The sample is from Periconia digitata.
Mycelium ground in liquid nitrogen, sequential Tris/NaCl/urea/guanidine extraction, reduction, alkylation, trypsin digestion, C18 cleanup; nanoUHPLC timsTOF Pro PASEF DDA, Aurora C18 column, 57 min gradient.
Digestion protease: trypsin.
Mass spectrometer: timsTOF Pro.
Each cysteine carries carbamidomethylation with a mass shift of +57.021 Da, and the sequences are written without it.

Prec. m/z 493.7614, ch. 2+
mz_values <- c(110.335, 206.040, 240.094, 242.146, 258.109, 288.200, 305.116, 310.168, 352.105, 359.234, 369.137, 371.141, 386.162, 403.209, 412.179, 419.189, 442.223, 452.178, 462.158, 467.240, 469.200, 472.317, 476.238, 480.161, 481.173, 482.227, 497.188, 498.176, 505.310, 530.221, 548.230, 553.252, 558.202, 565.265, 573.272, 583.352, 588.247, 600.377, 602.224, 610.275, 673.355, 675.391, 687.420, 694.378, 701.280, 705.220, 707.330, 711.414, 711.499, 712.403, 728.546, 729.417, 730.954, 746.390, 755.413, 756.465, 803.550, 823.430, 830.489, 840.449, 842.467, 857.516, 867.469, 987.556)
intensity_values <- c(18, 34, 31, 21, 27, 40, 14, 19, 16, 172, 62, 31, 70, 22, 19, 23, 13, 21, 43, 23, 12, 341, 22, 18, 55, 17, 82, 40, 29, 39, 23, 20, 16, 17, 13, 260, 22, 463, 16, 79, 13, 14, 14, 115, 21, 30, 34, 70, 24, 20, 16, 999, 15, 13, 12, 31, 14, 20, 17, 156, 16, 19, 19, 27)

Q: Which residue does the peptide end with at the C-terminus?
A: Arginine, written R.

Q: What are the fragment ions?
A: y2 +LR 288.200, y3 +A 359.234, y4 +L 472.317, y5 +Q 600.377, y6 +E 729.417, b2 +EQ 258.109, y5-NH3 583.352, y6-H2O 711.414, y6-NH3 712.403, y7-NH3 840.449, b2-H2O 240.094, b3-H2O 369.137, b4-H2O 497.188, b4-NH3 498.176, b5-H2O 610.275, internal-QL 242.146, internal-QEQ 386.162, internal-EQLA 442.223

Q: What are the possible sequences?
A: EQEQLALR [confident]

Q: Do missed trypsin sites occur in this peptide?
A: Missed cleavages: none.

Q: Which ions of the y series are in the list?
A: y2, y3, y4, y5 and y6.